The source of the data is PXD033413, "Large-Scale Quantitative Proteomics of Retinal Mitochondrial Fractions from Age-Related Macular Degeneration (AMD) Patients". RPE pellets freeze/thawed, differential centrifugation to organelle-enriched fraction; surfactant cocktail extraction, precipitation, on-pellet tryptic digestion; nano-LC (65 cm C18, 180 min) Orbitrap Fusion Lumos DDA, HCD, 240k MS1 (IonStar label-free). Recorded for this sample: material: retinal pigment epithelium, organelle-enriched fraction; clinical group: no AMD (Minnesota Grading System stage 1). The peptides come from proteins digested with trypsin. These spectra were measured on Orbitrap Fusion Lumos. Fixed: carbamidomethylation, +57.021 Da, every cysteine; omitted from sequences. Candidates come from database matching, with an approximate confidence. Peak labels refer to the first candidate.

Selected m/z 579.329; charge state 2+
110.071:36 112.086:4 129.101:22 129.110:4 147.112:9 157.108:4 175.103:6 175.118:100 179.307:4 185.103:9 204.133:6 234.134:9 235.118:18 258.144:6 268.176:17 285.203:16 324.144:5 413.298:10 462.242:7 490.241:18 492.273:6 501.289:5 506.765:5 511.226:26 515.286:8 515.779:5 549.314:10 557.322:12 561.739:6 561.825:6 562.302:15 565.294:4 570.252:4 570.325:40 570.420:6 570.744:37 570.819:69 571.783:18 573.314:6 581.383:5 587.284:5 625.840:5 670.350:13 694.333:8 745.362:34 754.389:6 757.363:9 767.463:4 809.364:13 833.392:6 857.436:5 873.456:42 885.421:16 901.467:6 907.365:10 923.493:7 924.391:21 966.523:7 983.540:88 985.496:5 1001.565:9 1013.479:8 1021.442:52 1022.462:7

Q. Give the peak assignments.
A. 175.12 -> y1; 983.54 -> b8; 570.82 -> precursor-17^2; 873.46 -> y7; 570.33 -> precursor-18^2; 745.36 -> y6; 268.18 -> b2-17; 285.20 -> b2; 413.30 -> b3; 515.29 -> y8^2; 966.52 -> b8-17; 492.27 -> b8^2; 506.77 -> y8-17^2; 581.38 -> b5; 157.11 -> y1-18; 767.46 -> b6; 112.09 -> imm(R-17)

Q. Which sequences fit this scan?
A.
  KRKPAWTDR - 99%
Probable co-eluting peptide: HPDDEMMKR/2 at m/z 579.75, with 235.12 -> b2; 565.29 -> y4; 694.33 -> y5; 809.36 -> y6; 924.39 -> y7; 1021.44 -> y8